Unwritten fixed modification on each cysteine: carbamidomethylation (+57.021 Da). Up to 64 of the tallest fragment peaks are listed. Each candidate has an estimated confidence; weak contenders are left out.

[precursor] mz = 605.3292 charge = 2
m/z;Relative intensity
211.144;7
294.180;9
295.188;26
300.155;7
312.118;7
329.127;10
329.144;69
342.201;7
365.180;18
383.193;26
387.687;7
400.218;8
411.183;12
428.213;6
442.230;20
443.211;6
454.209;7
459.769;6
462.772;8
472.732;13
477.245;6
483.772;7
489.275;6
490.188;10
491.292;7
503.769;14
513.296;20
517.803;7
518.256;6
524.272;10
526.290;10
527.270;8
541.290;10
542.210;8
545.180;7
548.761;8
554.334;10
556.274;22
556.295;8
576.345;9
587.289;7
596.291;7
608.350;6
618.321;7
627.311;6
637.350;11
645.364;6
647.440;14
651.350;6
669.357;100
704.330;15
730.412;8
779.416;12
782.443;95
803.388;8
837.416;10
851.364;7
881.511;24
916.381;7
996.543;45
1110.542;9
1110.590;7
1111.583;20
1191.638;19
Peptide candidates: {"VNDVLIDFFK": "secure"}
Chemical formula: C58H88N12O16
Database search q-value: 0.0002
Neutral mass: 1208.644 Da
Cleavage: one end was not made by the enzyme
Residues the ladder does not order: D7-F8, F9-K10
Peak identities: y2+ (294.180); y4+ (556.274); y5+ (669.357); y6+ (782.443); y7+ (881.511); y8+ (996.543); y9+ (1110.590); b3+ (329.144); b4+ (428.213); b5+ (541.290); y5-H2O+ (651.350); b3-NH3+ (312.118); b4-NH3+ (411.183); b5-NH3+ (524.272); b6-NH3+ (637.350); a4+ (400.218); int LID (342.201); int NDVL (442.230)

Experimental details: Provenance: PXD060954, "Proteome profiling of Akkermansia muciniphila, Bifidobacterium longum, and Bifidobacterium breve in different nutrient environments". The biological material was derived from Akkermansia muciniphila ATCC BAA-835. Recorded for this sample: strain: ATCC BAA-835; treatment: monoculture; medium: BHI base medium; material: cell pellet; time: 24 h. Protease: trypsin. What were the spectra measured on? timsTOF Pro.